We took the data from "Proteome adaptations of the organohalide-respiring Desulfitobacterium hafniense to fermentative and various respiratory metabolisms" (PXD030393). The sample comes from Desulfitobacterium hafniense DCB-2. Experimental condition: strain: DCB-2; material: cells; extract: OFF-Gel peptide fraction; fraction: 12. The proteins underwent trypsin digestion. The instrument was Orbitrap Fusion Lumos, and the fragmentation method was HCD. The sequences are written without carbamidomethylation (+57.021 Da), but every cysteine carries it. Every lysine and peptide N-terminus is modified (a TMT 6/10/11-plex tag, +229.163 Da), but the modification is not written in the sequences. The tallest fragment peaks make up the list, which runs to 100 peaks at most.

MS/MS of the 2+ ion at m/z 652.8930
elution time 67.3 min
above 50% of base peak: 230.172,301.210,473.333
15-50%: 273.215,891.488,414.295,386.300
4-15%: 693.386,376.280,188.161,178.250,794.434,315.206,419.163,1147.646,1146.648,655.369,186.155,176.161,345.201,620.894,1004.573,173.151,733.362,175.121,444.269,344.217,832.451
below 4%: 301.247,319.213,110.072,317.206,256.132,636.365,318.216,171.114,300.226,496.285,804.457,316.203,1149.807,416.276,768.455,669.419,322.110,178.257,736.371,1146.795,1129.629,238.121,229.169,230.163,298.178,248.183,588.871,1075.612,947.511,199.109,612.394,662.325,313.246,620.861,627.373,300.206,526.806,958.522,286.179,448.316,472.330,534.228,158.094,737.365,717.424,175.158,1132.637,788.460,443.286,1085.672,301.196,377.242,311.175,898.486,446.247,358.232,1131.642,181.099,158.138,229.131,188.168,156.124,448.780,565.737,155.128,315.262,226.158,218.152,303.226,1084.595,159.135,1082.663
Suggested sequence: AIPTGM(+31.99)PK [fairly confident]
Mods: dioxidation on M6
Share of listed intensity explained: 68%
Bond coverage: 7 of 7
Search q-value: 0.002
Neutral mass: 1303.771 Da
Stretches of unproven order: none
Peak annotations:
171.114: internal PT-CO
181.099: internal PT-H2O
199.109: internal PT
230.172: intact tag
238.121: internal PTG-H2O
256.132: internal PTG
273.215: a(1)
301.210: b(1)
322.110: internal TGM(+31.99)
376.280: y(1)
386.300: a(2)
414.295: b(2)
419.163: internal PTGM(+31.99)
446.247: y(6)²⁺
473.333: y(2)
612.394: b(4)
636.365: y(3)
669.419: b(5)
693.386: y(4)
794.434: y(5)
804.457: a(6)
832.451: b(6)
891.488: y(6)
1004.573: y(7)